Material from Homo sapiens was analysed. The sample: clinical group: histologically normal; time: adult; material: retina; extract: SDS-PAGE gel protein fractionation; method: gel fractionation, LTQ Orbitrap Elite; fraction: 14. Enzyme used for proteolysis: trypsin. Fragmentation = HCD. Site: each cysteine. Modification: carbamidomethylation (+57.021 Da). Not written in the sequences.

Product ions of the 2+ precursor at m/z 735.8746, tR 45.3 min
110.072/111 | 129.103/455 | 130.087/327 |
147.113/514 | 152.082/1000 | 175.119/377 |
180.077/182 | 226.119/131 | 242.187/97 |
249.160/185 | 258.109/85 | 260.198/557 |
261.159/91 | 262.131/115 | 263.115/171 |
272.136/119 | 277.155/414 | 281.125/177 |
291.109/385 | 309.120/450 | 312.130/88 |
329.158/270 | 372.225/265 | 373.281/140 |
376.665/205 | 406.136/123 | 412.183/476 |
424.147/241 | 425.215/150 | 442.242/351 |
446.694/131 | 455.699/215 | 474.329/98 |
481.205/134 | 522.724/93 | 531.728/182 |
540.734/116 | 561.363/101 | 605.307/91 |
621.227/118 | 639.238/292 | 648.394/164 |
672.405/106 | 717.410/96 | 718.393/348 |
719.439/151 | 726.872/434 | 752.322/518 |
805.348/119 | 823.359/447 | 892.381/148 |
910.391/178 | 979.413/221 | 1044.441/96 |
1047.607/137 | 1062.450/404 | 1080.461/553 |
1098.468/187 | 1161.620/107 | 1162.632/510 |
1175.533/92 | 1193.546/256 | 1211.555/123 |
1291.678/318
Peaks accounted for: a1 at 152.082, y2 at 260.198, b10-H2O at 1080.461, b6 at 752.322, y1 at 147.113, y11 at 1162.632, b7(2+) at 412.183, y1-H2O at 129.103, b2 at 309.120, b7 at 823.359, precursor-H2O(2+) at 726.872, b2-H2O at 291.109, y1-NH3 at 130.087, y12 at 1291.678, b5 at 639.238, b11-H2O at 1193.546, b3 at 424.147, b9-H2O at 979.413, b8(2+) at 455.699, b6(2+) at 376.665, b10 at 1098.468, b1 at 180.077, b8 at 910.391, a2 at 281.125, y6 at 648.394, b8-H2O at 892.381, y3 at 373.281, y10 at 1047.607, b8-H2O(2+) at 446.694, b11 at 1211.555, b3-H2O at 406.136, b7-H2O at 805.348, b5-H2O at 621.227, b10-H2O(2+) at 540.734, immonium H at 110.072, y5 at 561.363, y4 at 474.329, y2-H2O at 242.187
Rank 1: [Acetyl]-HEDTNLASSTIIK, 0.99
Mods: acetylation on the N-terminus
Chemical formula: C62H103N17O24
Cleavages seen: 11 of 12
Protein: S-arrestin (SAG, P10523)
Residues: 305-317
Organism: Homo sapiens
Measured neutral mass: 1469.735 Da
Order taken from the database: T4-N5